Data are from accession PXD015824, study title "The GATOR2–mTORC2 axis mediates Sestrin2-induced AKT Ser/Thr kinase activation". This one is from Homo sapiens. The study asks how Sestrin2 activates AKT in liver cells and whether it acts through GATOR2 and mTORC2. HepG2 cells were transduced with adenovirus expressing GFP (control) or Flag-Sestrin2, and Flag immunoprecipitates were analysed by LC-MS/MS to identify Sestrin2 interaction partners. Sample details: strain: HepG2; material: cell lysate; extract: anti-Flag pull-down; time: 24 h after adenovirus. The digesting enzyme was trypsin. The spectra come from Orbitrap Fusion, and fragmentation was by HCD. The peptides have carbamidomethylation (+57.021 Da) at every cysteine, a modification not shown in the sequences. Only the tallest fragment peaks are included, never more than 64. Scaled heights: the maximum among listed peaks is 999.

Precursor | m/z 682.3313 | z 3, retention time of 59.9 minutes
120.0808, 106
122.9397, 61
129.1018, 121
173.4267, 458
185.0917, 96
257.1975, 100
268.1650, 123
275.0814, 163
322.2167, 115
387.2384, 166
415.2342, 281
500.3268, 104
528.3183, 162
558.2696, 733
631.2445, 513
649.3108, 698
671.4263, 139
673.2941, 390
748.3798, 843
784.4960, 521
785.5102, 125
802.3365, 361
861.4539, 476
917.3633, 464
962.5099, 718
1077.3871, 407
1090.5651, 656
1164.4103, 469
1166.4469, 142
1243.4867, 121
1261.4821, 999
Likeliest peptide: KKPGIFIPSCDEDGYYR
Confidence in the match: 0.99
Mods: only the fixed ones | Formula: C92H137N23O28S | Error: -0.2 ppm | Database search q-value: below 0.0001 | Protein: Testican-2 (SPOCK2, Q92563) | Residues the ladder does not order: P3-F6, G14-R17
Fragment assignments:
ion	m/z
F immonium	120.0808
b2++	129.1018
internal PS	185.0917
b2	257.1975
internal PGI	268.1650
internal PGIF	415.2342
internal PGIFI	528.3183
y4	558.2696
y10++	631.2445
b6	671.4263
y5	673.2941
b7	784.4960
y6	802.3365
y7	917.3633
y8	1077.3871
y9	1164.4103
y10-H2O	1243.4867
y10	1261.4821